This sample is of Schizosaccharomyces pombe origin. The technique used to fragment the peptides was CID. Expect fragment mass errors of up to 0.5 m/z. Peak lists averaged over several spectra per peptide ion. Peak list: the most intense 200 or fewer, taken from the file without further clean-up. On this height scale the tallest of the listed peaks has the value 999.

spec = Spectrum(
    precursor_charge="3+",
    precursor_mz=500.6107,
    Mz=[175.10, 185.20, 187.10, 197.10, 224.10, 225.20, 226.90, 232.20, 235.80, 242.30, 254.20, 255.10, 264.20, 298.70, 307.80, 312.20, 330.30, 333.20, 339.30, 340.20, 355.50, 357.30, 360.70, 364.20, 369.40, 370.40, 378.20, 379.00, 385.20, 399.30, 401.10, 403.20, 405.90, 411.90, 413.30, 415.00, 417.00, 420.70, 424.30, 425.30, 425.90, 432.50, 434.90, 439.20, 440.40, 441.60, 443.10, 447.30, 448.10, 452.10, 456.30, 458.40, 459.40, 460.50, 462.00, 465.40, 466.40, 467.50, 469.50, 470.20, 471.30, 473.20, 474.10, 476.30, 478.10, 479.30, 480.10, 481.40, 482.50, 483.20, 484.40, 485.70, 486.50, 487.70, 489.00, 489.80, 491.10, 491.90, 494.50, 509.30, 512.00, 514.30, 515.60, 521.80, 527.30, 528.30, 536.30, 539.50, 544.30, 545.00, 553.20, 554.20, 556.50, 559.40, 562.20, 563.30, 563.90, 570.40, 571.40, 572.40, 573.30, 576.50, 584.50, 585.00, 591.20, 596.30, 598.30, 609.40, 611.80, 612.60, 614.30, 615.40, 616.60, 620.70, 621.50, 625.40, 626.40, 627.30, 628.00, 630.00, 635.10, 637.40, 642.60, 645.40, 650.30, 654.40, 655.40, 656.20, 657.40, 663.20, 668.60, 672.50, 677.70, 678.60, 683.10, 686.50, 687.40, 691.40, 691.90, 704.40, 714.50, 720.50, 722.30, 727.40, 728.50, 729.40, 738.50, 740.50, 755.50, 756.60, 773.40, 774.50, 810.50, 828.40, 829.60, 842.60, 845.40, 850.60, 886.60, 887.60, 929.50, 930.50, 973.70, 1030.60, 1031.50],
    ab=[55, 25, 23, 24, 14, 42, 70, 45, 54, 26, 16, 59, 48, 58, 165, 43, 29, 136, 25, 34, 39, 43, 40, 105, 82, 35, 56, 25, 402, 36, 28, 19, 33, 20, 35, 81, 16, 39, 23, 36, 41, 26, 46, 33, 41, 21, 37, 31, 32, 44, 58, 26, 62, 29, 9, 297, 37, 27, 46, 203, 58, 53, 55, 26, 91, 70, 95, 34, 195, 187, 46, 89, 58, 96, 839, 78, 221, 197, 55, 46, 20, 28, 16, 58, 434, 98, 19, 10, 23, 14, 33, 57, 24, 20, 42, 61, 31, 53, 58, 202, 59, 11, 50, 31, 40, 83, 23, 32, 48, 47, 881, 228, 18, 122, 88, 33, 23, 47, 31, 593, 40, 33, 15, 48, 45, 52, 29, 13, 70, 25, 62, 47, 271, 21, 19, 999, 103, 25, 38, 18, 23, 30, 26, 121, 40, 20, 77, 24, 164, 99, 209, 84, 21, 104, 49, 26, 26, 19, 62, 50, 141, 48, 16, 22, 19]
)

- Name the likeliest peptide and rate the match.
    KLDTITTISGHTGR | 0.99

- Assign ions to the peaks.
  175.10 (y1) | 232.20 (y2) | 307.80 (y6++) | 333.20 (y3) | 357.30 (b3) | 364.20 (y7++) | 415.00 (y8++) | 465.40 (y9++) | 470.20 (y4) | 471.30 (y4 isotope) | 487.70 (b9++) | 527.30 (y5) | 528.30 (y5 isotope) | 571.40 (b5) | 572.40 (y11++) | 596.30 (y6-H2O) | 614.30 (y6) | 615.40 (y6 isotope) | 630.00 (y12++) | 686.50 (y13++) | 727.40 (y7) | 728.50 (y7 isotope) | 773.40 (b7) | 774.50 (b7 isotope) | 828.40 (y8) | 829.60 (y8 isotope) | 886.60 (b8) | 929.50 (y9) | 930.50 (y9 isotope) | 1030.60 (b10)

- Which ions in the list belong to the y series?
  y1, y2, y3, y4, y5, y6, y7, y8, y9, y11, y12 and y13.

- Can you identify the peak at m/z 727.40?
  m/z 727.40 is identified as y7, representing the last 7 residues (ISGHTGR), charge 1+.